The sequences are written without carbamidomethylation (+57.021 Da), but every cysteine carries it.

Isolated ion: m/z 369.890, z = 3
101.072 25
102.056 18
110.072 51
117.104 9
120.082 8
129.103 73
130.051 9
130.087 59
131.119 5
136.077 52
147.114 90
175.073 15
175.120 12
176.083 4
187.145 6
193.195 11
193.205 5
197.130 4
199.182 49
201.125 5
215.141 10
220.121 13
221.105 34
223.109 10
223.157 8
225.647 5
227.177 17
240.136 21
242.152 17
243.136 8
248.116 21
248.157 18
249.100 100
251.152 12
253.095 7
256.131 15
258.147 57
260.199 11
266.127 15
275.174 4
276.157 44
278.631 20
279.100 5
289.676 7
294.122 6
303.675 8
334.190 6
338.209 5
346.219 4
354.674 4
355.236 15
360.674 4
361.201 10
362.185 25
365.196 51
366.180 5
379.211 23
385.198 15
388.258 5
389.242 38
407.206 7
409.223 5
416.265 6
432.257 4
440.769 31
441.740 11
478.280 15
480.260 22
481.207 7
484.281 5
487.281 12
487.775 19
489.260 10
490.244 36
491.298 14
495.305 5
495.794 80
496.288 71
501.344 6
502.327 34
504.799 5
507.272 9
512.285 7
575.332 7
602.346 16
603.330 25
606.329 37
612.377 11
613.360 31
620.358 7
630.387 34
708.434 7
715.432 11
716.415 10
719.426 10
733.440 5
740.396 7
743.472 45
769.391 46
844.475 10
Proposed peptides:
- VQHIQLLQ[Deamidated]K (near certain)
Molecular formula: C50H86N14O14 | Protein: Fibrinogen alpha chain (FGA, P02671) | Measured neutral mass: 1106.648 Da
Assignments: 147.11 = y1; 276.16 = y2; 389.24 = y3; 502.33 = y4; 630.39 = y5; 743.47 = y6; 440.77 = y7 2+; 504.80 = y8 2+; 365.20 = b3; 478.28 = b4; 303.68 = b5 2+; 719.43 = b6; 129.10 = y1-H2O; 130.09 = y1-NH3; 258.15 = y2-H2O; 613.36 = y5-NH3; 432.26 = y7-NH3 2+; 496.29 = y8-NH3 2+; 355.24 = internal IQL; 379.21 = internal QHI; 484.28 = internal QLLQ[Deamidated]; 507.27 = internal QHIQ; 101.07 = imm. Q; 110.07 = imm. H

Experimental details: The sample was sourced from Homo sapiens. The sample: material: blood plasma; clinical group: obesity; extract: undepleted plasma digest. Digested with trypsin. The data were collected using HCD fragmentation.